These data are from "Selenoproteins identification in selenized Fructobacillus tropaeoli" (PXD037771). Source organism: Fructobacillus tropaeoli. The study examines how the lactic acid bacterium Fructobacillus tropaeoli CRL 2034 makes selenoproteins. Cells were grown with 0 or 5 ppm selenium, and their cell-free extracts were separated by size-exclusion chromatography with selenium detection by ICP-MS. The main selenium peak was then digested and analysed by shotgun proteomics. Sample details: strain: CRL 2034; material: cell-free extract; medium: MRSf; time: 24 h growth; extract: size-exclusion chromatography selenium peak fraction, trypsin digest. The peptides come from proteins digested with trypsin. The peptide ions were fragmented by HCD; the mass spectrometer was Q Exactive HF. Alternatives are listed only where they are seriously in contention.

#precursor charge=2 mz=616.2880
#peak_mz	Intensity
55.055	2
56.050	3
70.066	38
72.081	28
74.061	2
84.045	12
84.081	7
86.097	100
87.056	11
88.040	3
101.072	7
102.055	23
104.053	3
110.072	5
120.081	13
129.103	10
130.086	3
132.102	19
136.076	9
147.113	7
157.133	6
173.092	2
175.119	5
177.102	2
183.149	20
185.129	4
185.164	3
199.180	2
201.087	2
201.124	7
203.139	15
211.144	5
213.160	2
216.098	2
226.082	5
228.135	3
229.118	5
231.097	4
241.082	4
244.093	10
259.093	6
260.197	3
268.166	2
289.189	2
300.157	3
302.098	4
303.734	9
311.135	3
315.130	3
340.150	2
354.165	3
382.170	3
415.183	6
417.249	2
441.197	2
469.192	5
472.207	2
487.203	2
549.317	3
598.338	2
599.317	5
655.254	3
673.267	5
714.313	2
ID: EELDADINEAL
Match confidence: confident
PTMs: none; Elemental formula: C51H82N12O23; Calculated mass: 1230.5616 Da; Mass error: -0.1 ppm; Share of listed intensity explained: 48%; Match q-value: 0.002; From protein: Small ribosomal subunit protein uS4 (rpsD, A0A3F3HEL2); Residues: 184-194; Neutral mass: 1230.561 Da; Order taken from the database: L3-D4, A5-D6, I7-E9
What each peak is: 84.05 [immonium E-H2O], 86.10 [immonium L/I], 87.06 [immonium N], 88.04 [immonium D], 102.06 [a1], 132.10 [y1], 185.13 [y2-H2O], 203.14 [y2], 231.10 [a2], 241.08 [b2-H2O], 259.09 [b2], 300.16 [int. LDA], 302.10 [int. DAD], 315.13 [int. NEA], 354.17 [b3-H2O], 415.18 [int. LDAD], 469.19 [b4-H2O], 472.21 [int. DINE], 487.20 [b4], 655.25 [b6-H2O], 673.27 [b6]